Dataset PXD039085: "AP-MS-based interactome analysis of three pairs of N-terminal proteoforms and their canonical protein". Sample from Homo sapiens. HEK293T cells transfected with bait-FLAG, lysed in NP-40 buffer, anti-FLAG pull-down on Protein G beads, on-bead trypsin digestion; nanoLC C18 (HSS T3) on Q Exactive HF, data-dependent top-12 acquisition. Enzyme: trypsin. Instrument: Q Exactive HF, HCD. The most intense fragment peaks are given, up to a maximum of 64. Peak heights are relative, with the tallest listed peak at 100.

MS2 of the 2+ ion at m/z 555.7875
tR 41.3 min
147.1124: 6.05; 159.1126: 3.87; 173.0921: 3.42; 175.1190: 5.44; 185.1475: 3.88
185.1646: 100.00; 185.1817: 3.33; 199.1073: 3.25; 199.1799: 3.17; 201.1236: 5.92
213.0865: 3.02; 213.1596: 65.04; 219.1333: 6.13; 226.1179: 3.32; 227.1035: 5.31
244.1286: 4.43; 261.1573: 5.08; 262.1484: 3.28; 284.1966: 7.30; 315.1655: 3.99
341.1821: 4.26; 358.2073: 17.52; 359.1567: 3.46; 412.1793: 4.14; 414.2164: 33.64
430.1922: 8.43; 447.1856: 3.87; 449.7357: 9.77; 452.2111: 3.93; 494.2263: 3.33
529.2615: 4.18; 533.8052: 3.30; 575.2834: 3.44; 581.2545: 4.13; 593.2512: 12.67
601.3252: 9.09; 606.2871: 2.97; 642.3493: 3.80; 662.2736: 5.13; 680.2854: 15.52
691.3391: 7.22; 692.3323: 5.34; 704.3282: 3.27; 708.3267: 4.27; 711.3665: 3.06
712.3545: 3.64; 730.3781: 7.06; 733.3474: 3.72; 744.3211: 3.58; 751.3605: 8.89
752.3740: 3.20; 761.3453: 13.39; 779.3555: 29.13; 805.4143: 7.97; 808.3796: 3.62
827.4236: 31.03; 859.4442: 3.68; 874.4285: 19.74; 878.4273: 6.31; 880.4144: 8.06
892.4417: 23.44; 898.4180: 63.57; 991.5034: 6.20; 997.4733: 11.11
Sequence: IVADKDYSVT (99%)
Mods: none; Elemental formula: C49H79N11O18; Calculated mass: 1109.5605 Da; Explained intensity: 52%; Bonds covered: 8 of 9; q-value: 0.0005; Protein: L-lactate dehydrogenase B chain (LDHB, P07195); Taxon: Homo sapiens; Termini: one end was not made by the enzyme; Residues whose order the peaks leave open: K5-D6
Ion assignments:
m/z 185.1646: a2
m/z 201.1236: y2-H2O
m/z 213.1596: b2
m/z 219.1333: y2
m/z 244.1286: DK internal
m/z 284.1966: b3
m/z 315.1655: ADK internal
m/z 359.1567: DKD internal
m/z 430.1922: ADKD internal
m/z 494.2263: KDYS internal
m/z 642.3493: b6
m/z 712.3545: y6
m/z 805.4143: b7
m/z 874.4285: b8-H2O
m/z 880.4144: y8-H2O
m/z 892.4417: b8
m/z 898.4180: y8
m/z 991.5034: b9
m/z 997.4733: y9